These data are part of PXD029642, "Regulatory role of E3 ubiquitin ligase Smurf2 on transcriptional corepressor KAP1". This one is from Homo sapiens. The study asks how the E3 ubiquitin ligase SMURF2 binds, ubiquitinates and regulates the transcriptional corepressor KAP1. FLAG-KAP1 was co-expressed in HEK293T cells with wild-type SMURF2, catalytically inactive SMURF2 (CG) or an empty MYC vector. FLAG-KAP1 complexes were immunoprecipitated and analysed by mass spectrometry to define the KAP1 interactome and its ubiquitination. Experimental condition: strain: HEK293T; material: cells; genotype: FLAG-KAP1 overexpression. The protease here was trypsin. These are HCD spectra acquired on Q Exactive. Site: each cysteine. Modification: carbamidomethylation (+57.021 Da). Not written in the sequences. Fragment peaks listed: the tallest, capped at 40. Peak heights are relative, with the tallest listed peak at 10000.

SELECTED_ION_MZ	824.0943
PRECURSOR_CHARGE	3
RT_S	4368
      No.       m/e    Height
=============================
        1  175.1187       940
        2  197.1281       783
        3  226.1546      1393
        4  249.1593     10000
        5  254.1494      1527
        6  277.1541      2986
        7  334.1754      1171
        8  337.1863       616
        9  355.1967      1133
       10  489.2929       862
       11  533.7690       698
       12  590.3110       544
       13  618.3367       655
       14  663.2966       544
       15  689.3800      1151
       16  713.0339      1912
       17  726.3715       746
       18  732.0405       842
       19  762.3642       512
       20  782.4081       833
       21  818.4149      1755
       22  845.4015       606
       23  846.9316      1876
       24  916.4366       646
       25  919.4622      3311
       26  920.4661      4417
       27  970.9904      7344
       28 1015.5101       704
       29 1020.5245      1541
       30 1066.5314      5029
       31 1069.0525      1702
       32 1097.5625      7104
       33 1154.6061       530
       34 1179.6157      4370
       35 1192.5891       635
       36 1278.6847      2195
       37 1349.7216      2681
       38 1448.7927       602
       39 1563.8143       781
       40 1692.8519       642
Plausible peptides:
* YLGPVTFEDVAVLFTEAEWKR, secure, 99%
Calculated mass: 2469.2580 Da
Error: +1.2 ppm
Cleavages seen: 17 of 20
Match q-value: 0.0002
Source protein: Zinc finger protein 589 (ZNF589, Q86UQ0)
Residues: 31-51
Species: Homo sapiens
Precursor neutral mass: 2469.261 Da
Stretches of unproven order: Y1-L2, E16-A17, W19-K20
Identified fragments: [(175.1187, "y1"), (197.1281, "int PV"), (249.1593, "a2"), (254.1494, "int GPV"), (277.1541, "b2"), (334.1754, "b3"), (355.1967, "int GPVT"), (489.2929, "y3"), (533.7690, "y8^2+"), (590.3110, "y9^2+"), (618.3367, "y4"), (713.0339, "y18^3+"), (732.0405, "y19^3+"), (782.4081, "y13^2+"), (818.4149, "y6"), (846.9316, "y14^2+"), (919.4622, "y7"), (920.4661, "y15^2+"), (970.9904, "y16^2+"), (1020.5245, "y17^2+"), (1066.5314, "y8"), (1069.0525, "y18^2+"), (1097.5625, "y19^2+"), (1179.6157, "y9"), (1192.5891, "b11"), (1278.6847, "y10"), (1349.7216, "y11"), (1448.7927, "y12"), (1563.8143, "y13"), (1692.8519, "y14")]